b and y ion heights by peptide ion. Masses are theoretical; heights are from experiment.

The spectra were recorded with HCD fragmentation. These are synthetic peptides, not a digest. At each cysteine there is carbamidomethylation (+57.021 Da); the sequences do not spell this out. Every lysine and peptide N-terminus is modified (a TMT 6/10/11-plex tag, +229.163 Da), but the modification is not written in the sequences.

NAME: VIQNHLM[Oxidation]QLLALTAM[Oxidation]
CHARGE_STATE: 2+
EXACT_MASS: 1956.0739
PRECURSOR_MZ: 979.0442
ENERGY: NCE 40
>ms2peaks
166.053 39 y1
237.090 21 y2
329.239 18 b1
338.138 6 y3
442.323 15 b2
541.305 100 b7 2+
570.381 24 b3
605.334 96 b8 2+
661.876 34 b9 2+
684.424 61 b4
718.418 6 b10 2+
821.483 41 b5
934.567 17 b6
1081.603 4 b7
1209.661 1 b8
//

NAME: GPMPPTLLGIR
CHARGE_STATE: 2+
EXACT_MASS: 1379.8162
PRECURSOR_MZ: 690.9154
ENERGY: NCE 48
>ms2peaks
175.119 55 y1
287.192 66 b1
288.203 8 y2
345.224 11 y3
384.244 23 b2
385.250 5 y7 2+
433.777 1 y8 2+
458.309 9 y4
515.285 100 b3
571.393 6 y5
612.338 4 b4
672.440 4 y6
769.493 8 y7
810.438 14 b6
866.546 15 y8
923.522 5 b7
997.586 2 y9
1093.628 1 b9
1094.639 4 y10
//

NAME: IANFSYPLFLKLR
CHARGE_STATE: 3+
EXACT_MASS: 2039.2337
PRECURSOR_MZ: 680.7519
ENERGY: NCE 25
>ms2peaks
175.119 31 y1
343.254 39 b1
414.291 9 b2
528.334 11 b3
558.379 66 y7 2+
639.910 8 y8 2+
675.403 65 b4
683.426 11 y9 2+
758.545 11 y4
762.435 29 b5
813.982 36 y11 2+
849.501 100 y12 2+
877.026 18 b11 2+
905.613 13 y5
925.498 59 b6
933.568 66 b12 2+
1115.750 38 y7
//

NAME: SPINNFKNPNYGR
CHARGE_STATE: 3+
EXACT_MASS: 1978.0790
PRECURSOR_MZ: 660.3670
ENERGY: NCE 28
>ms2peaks
175.119 31 y1
232.140 7 y2
317.202 76 b1
395.204 4 y3
509.247 4 y4
527.339 9 b3
539.304 12 y7 2+
606.299 36 y5
612.838 13 y8 2+
630.379 58 b7 2+
641.382 16 b4
669.859 13 y9 2+
687.401 100 b8 2+
720.342 16 y6
726.881 15 y10 2+
755.425 11 b5
783.423 4 y11 2+
792.949 25 b10 2+
831.949 91 y12 2+
874.480 13 b11 2+
902.493 13 b6
902.991 28 b12 2+
1077.600 3 y7
//

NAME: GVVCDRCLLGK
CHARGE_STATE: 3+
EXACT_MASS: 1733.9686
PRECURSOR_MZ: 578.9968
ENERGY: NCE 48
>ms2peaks
287.192 58 b1
376.276 28 y1
386.260 100 b2
433.297 94 y2
458.747 14 b6 2+
485.328 63 b3
488.302 13 y6 2+
538.763 5 b7 2+
545.816 2 y7 2+
546.381 41 y3
595.305 2 b8 2+
645.359 15 b4
659.465 12 y4
675.365 2 y9 2+
680.357 1 b10 2+
760.386 27 b5
819.496 12 y5
916.487 3 b6
1349.723 2 y9
//

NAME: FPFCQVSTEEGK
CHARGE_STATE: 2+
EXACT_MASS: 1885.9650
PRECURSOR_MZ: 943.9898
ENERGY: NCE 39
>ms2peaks
376.276 20 y1
377.239 100 b1
433.297 53 y2
474.291 7 b2
562.340 27 y3
621.360 10 b3
691.382 13 y4
781.390 13 b4
792.430 22 y5
879.462 52 y6
909.449 19 b5
978.531 19 y7
1008.517 10 b6
1095.549 4 b7
1106.589 7 y8
1266.620 11 y9
1325.640 5 b9
1510.741 27 y11
//

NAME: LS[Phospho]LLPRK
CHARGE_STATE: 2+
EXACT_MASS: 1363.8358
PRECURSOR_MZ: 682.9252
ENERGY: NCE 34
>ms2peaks
343.254 54 b1
371.760 6 y4 2+
376.276 82 y1
428.303 27 y5 2+
510.253 8 b2
511.802 4 y6 2+
623.337 7 b3
629.430 100 y3
736.421 24 b4
742.514 23 y4
855.598 27 y5
1022.596 4 y6
//

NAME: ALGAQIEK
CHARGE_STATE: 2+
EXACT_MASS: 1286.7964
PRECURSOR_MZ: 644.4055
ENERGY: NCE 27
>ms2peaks
301.207 88 b1
376.276 77 y1
414.291 75 b2
471.313 28 b3
505.318 56 y2
542.350 44 b4
618.402 40 y3
670.409 42 b5
746.461 32 y4
783.493 33 b6
817.498 20 y5
874.520 100 y6
912.535 51 b7
987.604 69 y7
//